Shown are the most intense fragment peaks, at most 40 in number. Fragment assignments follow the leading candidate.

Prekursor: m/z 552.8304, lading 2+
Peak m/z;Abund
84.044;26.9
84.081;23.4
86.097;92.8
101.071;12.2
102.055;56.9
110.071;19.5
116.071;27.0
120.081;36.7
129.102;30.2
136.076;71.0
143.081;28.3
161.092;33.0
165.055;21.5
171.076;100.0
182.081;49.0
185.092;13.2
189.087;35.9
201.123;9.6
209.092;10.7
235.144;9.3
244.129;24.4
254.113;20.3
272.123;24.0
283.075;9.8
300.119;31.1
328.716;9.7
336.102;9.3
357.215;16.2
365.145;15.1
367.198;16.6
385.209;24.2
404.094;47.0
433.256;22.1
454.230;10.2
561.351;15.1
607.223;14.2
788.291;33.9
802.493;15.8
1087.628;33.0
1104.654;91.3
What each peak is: immonium L/I 86.097, precursor 1104.654, immonium Y 136.076, immonium Q-NH3 84.044, immonium K-NH3 84.081, b3 433.256, b6 802.493, b4 561.351, immonium Q 101.071, b5-H2O 2+ 328.716
Peptide candidates:
- RYIKLQNGL [highly likely, 85%]
Mods: none; Formula: C50H85N15O13; Mass error: +1.0 ppm; Intensity explained: 32%; Backbone bonds with an ion: 3 of 8; Source protein: Nardilysin (NRDC, O43847); Residues the ladder does not order: R1-I3, L5-Q6, N7-L9

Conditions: Species sampled: Homo sapiens. Experimental condition: extract: MHC class I immunoprecipitated peptides. Prep note: protease digestion skipped. Instrument | orbitrap.